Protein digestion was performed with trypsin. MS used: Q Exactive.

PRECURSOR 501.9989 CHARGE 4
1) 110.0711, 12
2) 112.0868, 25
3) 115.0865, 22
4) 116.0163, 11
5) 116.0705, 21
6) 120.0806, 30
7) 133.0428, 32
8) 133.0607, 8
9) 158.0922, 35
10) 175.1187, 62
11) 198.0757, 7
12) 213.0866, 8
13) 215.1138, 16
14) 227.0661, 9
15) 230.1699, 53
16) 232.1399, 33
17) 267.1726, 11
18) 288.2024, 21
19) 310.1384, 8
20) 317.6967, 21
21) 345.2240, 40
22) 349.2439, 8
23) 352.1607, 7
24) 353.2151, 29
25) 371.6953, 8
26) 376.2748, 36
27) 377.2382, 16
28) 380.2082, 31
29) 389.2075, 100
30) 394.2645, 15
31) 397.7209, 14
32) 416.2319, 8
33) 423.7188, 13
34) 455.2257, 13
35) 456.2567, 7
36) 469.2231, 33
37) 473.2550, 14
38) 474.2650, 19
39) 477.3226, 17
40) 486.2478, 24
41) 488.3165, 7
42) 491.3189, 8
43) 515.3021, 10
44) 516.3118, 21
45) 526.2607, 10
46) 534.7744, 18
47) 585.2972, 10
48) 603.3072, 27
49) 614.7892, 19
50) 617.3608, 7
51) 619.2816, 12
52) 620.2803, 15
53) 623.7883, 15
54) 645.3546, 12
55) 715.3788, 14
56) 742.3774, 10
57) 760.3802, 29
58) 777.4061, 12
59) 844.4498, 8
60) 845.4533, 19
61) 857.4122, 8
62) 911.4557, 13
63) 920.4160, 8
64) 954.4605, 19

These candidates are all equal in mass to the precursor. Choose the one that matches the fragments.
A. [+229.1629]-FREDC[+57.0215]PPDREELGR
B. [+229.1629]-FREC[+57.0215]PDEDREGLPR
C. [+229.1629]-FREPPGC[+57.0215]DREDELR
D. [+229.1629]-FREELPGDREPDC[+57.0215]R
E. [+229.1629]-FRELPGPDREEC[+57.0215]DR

It's A: [+229.1629]-FREDC[+57.0215]PPDREELGR. Per candidate, the matched b and y ions number 15 for A, 4 for B, 5 for C, 3 for D and 3 for E.

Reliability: high
Ion assignments:
b4^2	389.2075
y1	175.1187
intact tag	230.1699
y3	345.2240
y1-17	158.0922
b5^2	469.2231
y2	232.1399
imm(C(cam))	133.0428
y6^2	380.2082
imm(F)	120.0806
b4-17	760.3802
y5	603.3072
imm(R-17)	112.0868
y8^2	486.2478
b2-17	516.3118
y8-17	954.4605
y4	474.2650
y10^2	614.7892
y9^2	534.7744
y2-17	215.1138
b1	377.2382
b8^2	623.7883
b3-17	645.3546
b4	777.4061
b2^2	267.1726
y9-17^2	526.2607
y5-18	585.2972
y6-17	742.3774
y7-17	857.4122
a1	349.2439
internal-PPD	310.1384
y6-17^2	371.6953
b5-17	920.4160
internal-PD	213.0866
y4-18	456.2567